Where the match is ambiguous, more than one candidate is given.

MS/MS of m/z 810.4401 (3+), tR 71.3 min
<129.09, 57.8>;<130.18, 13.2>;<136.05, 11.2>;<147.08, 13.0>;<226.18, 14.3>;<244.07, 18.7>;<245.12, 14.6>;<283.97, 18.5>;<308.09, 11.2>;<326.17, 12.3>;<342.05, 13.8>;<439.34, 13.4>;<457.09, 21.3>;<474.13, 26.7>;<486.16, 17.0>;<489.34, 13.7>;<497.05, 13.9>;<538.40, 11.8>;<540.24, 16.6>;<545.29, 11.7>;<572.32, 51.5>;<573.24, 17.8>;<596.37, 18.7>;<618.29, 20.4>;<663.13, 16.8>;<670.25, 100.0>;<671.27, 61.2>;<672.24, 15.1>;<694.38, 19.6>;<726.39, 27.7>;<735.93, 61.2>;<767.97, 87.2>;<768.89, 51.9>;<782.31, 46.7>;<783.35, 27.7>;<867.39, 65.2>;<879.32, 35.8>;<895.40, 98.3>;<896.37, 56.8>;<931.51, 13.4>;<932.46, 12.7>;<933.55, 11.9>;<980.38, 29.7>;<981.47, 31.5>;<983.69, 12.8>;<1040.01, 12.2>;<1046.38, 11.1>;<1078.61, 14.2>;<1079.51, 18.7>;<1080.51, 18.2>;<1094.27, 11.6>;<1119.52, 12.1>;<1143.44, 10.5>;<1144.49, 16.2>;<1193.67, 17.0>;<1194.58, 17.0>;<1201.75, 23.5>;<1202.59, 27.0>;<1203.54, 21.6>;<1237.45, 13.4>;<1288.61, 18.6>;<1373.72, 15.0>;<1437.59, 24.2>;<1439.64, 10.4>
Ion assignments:
ion	m/z
y1 +K	147.08
y4 +TKL	489.34
y5 +E	618.29
y8 +SIL	931.51
y9 +F	1078.61
y10 +D	1193.67
y12 +PM(ox)	1437.59
y13++ +P	767.97
y20++	1094.27
b8	782.31
b9 +L	895.40
b10++ +P	497.05
b11++ +P	545.29
y1-H2O	129.09
a9	867.39
b8 isotope	783.35
b9 isotope	896.37
Proposed peptides: {"IEGRPGATLPPM(ox)DFSILETKLK": "99%"}
Mass error: -2.1 ppm | Explained intensity: 36% | Bonds covered: 11 of 21 | Organism: Xenopus laevis | Neutral mass: 2428.298 Da | Order not shown by the fragments: I1-E2, G3-T8, S15-L17, T19-L21

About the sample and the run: Species sampled: Xenopus laevis. Experimental condition: material: egg extract; extract: biotinylated H3.3 N-terminal tail peptide pull-down, streptavidin beads. Enzyme: trypsin. Fragment spectra were generated by HCD and measured on Orbitrap Fusion. Fragment masses are of low resolution, good to about 0.5 m/z.